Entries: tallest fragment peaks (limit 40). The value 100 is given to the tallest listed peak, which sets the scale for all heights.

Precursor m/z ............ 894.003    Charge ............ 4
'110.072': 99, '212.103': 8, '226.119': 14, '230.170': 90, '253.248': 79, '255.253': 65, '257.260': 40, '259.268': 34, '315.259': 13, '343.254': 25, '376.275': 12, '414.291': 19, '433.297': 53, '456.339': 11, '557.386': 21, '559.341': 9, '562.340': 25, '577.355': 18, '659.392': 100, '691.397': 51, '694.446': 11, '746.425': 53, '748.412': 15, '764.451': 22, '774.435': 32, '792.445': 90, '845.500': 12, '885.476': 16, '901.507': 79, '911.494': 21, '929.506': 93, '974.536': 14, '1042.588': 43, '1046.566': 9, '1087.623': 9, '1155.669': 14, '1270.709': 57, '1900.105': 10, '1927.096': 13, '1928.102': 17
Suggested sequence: (tmt)-IAYNTHLIDVSNK(tmt)PQWFLEVSPEGK(tmt), 0.99
Modifications: a TMT 6/10/11-plex tag on the N-terminus, a TMT 6/10/11-plex tag on K13 and a TMT 6/10/11-plex tag on K25; Molecular formula: C157[13C]12H261N36[15N]3O45; Calculated mass: 3571.9647 Da; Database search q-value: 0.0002
Annotated peaks:
mz,ion
659.392,y_4
110.072,imm. H
929.506,b_6
792.445,b_5
230.170,whole tag
901.507,a_6
1270.709,b_9
433.297,y_2
746.425,y_5
691.397,b_4
1042.588,b_7
774.435,b_5-H2O
343.254,b_1
562.340,y_3
764.451,a_5
911.494,b_6-H2O
414.291,b_2
577.355,b_3
1928.102,b_13
1155.669,b_8
226.119,int. PQ
974.536,y_7
315.259,a_1
845.500,y_6
376.275,y_1
1900.105,a_13
1087.623,y_8
559.341,b_3-H2O

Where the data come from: Biological source: Lathyrus oleraceus subsp. oleraceus. The sample: material: seed protein isolate. The protease here was trypsin. MS/MS acquired on Q Exactive.